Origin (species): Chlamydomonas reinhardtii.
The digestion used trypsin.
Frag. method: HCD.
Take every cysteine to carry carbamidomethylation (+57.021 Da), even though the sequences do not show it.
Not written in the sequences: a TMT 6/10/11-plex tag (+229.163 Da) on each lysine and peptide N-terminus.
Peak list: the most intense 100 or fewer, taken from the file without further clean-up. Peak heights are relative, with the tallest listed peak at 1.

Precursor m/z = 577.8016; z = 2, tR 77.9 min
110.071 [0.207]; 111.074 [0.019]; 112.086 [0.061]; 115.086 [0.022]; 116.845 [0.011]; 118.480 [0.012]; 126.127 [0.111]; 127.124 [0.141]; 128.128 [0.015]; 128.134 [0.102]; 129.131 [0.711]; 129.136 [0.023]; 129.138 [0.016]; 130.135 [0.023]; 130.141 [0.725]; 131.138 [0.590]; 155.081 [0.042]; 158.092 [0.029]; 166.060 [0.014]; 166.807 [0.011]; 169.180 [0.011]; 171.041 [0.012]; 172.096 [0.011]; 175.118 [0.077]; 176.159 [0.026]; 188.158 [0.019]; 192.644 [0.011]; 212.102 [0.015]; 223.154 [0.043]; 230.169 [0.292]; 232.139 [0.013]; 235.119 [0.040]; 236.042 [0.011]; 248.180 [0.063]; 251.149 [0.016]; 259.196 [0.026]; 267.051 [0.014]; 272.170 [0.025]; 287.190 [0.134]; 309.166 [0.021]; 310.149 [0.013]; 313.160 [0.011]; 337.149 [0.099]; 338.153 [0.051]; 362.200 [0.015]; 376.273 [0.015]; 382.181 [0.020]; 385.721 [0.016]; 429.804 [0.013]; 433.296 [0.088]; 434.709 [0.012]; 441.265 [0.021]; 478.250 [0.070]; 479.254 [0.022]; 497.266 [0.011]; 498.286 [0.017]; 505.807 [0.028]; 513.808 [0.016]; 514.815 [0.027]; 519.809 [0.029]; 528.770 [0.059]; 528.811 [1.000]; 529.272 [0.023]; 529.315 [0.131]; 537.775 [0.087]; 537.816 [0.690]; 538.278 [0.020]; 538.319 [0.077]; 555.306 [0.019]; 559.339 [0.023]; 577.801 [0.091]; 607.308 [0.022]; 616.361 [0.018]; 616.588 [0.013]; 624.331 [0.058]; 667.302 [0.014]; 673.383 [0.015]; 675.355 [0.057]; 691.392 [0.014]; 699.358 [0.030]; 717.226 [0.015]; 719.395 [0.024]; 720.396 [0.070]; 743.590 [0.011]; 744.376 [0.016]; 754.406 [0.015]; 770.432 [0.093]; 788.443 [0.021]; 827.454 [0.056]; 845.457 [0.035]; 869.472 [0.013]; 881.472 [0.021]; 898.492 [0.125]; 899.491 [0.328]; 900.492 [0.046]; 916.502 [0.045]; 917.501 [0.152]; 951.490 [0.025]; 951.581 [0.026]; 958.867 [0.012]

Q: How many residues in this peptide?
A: Peptide length = 8 residues.

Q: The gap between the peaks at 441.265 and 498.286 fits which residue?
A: That is a gap of 57.021, so it matches glycine (G) (residue mass 57.021).

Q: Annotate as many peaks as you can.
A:
- y1, 376.273
- y2, 433.296
- y7^2, 434.709
- b1, 287.190
- b3, 441.265
- b4, 498.286
- b5, 555.306
- y4-98, 559.339
- y5-98, 616.361
- y6-98, 673.383
- y7-98, 770.432
- y7-98^2, 385.721
- b6-98, 624.331
- a1, 259.196
- precursor-98^2, 528.811
- precursor^2, 577.801
- int PGG, 212.102
- cleaved tag, 230.169
- reporter ion, 126.127
- reporter ion, 127.124
- reporter ion, 128.128
- reporter ion, 128.134
- reporter ion, 129.131
- reporter ion, 129.136
- reporter ion, 129.138
- reporter ion, 130.135
- reporter ion, 130.141
- reporter ion, 131.138
- precursor-98^2 13C, 529.315

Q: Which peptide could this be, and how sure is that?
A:
* GPGGGS(+79.97)GK - confident